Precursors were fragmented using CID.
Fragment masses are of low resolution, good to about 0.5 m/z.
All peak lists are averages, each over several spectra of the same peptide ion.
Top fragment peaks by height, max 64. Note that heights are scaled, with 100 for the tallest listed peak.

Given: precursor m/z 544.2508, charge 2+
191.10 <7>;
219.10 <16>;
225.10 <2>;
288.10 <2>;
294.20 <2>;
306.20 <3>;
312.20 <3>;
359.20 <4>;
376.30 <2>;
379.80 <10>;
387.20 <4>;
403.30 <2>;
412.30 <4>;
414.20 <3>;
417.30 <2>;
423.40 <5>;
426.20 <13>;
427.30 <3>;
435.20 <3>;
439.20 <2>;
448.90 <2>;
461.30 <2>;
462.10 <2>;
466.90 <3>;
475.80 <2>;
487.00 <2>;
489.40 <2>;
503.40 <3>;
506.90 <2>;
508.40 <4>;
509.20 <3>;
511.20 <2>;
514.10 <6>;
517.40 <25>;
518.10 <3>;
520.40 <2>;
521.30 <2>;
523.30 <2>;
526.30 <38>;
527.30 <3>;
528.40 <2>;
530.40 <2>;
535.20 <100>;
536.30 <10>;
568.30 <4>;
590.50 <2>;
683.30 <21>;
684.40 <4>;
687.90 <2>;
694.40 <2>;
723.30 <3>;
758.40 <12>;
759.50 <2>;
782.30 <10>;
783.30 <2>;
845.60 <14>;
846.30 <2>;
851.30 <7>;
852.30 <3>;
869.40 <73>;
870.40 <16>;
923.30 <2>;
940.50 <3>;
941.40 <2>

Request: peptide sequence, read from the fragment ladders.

The neutral mass of the precursor (m/z 544.2508, 2+) is 1086.487 Da.

Beginning at water plus a proton (19.018), read the y ions from the C-terminus:
y ion 439.20: +420.18 = an unresolved gap
y ion 568.30: +129.10 = E
y ion 683.30: +115.00 = D
y ion 782.30: +99.00 = V
y ion 869.40: +87.10 = S
y ion 940.50: +71.10 = A
MH+ minus the last y ion: 146.99 = F

b series | from N-terminus | start H+ (1.007):
b2 219.10: +218.09 = a gap that fits A + F, or A + M(+15.99), or C + D, or M + S (order open)
b3 306.20: +87.10 = S
b5 520.40: +214.20 = a gap that fits D + V, or L/I + T (order open)
b ion 941.40: +421.00 = an unresolved gap
MH+ minus water minus the last b ion: 128.08 = K/Q

Between the cleavages of b 941.40 and y 439.20, by the precursor mass: 292.10 = a gap that fits E + Y (order open)

Putting the steps together: FASVDE<292.10>(K/Q). This is not a full sequence.

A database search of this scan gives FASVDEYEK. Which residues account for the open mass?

292.10: YE, 292.106 by calculation
Calculated mass 1086.487 Da; observed 1086.487 Da.

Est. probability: 99%
Fragment assignments: 535.20 (p-H2O++), 869.40 (y7), 683.30 (y5), 870.40 (y7 13C), 219.10 (b2), 426.20 (y7-H2O++), 782.30 (y6), 191.10 (a2), 851.30 (y7-H2O), 387.20 (b4-H2O), 684.40 (y5 13C), 568.30 (y4), 940.50 (y8), 435.20 (y7++), 306.20 (b3), 941.40 (b8), 288.10 (b3-H2O), 439.20 (y3), 783.30 (y6 13C), 520.40 (b5)